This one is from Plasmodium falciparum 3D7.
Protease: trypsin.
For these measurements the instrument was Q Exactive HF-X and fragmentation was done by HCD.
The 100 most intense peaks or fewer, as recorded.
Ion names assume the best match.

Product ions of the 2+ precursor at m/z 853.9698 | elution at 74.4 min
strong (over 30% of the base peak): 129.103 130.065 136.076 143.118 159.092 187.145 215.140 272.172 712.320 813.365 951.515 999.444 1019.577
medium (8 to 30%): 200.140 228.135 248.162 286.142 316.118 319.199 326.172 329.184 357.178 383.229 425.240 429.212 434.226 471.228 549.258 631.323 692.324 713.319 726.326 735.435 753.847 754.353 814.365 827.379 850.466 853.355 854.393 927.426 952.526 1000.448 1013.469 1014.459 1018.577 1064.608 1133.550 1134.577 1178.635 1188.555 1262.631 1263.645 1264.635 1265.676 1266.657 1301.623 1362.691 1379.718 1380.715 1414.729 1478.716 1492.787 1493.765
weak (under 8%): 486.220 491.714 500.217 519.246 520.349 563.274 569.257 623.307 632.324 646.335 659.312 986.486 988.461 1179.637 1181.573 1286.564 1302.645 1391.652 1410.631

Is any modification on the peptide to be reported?
Nope.

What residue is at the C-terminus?
Lysine, i.e. K.

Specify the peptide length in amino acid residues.
The peptide has 15 residues.

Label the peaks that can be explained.
129.103  y1-H2O
187.145  a2
215.140  b2
329.184  int(NIT)
425.240  b4-NH3
429.212  int(INSN)
520.349  y4
735.435  y6
850.466  y7
951.515  y8
952.526  y8 isotope
1064.608  y9
1178.635  y10
1179.637  y10 isotope
1265.676  y11
1362.691  y12-NH3
1379.718  y12
1380.715  y12 isotope
1492.787  y13

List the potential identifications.
1) TIINSNITDTNFLIK, probability 99%

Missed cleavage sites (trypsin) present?
No.

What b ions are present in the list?
b2.

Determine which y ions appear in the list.
y4, y6, y7, y8, y9, y10, y11, y12 and y13.

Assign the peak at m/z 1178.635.
The ion at m/z 1178.635 is y10, corresponding to the last 10 residues (NITDTNFLIK), charge 1+.